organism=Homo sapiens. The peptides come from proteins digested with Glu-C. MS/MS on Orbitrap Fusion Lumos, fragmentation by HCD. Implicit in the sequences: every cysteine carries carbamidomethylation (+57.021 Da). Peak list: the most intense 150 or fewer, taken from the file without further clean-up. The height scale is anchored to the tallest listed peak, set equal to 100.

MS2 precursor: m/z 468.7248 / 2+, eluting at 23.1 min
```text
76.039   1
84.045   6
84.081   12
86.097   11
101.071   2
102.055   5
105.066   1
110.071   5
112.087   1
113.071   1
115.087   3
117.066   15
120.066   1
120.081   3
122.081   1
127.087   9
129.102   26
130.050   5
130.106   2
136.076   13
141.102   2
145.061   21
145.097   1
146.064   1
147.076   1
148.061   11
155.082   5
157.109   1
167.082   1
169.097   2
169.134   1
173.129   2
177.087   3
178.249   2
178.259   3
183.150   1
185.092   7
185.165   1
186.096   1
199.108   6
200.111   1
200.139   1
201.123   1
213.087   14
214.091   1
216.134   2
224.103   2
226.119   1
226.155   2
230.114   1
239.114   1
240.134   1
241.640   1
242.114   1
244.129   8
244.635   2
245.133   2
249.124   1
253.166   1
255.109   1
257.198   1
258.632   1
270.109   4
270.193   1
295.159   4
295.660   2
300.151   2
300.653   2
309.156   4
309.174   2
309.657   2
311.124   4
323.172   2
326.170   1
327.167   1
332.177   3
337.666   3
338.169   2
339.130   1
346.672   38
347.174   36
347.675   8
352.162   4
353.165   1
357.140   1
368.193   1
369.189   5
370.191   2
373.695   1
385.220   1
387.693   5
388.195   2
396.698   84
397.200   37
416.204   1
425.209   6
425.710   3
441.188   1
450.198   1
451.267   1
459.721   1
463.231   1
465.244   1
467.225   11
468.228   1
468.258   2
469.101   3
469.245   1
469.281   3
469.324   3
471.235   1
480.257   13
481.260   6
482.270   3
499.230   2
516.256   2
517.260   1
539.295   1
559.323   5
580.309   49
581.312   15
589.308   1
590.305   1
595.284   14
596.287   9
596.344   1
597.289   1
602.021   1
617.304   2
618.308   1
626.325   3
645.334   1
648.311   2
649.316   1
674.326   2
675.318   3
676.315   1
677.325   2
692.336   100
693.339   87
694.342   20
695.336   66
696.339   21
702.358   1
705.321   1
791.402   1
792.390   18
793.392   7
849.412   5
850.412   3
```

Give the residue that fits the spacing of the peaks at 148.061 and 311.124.
The interval measures 163.063 and matches tyrosine (Y), residue mass 163.063.

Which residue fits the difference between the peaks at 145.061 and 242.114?
That is a gap of 97.053, so it matches proline (P) (residue mass 97.053).

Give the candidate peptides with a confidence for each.
SGPDLRYE, 0.99

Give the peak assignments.
84.045 is immonium E-H2O; 86.097 is immonium L/I; 102.055 is immonium E; 112.087 is immonium R-NH3; 117.066 is a2; 127.087 is internal GP-CO; 130.050 is y1-H2O; 136.076 is immonium Y; 145.061 is b2; 146.064 is b2 isotope; 148.061 is y1; 155.082 is internal GP; 185.092 is internal PD-CO; 186.096 is internal PD-CO isotope; 213.087 is internal PD; 214.091 is internal PD isotope; 224.103 is b3-H2O; 242.114 is b3; 270.109 is internal GPD; 270.193 is internal LR; 311.124 is y2; 326.170 is internal PDL; 339.130 is b4-H2O; 357.140 is b4; 385.220 is internal DLR; 387.693 is y6-H2O++; 388.195 is y6-H2O++ isotope; 396.698 is y6++; 397.200 is y6++ isotope; 416.204 is y7-H2O++; 425.209 is y7++; 425.710 is y7++ isotope; 450.198 is y3-NH3; 459.721 is parent-H2O++; 482.270 is internal PDLR; 580.309 is y4; 581.312 is y4 isotope; 626.325 is b6; 645.334 is internal PDLRY; 677.325 is y5-H2O; 695.336 is y5; 696.339 is y5 isotope; 792.390 is y6; 793.392 is y6 isotope; 849.412 is y7; 850.412 is y7 isotope

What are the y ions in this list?
y1, y2, y4, y5, y6 and y7.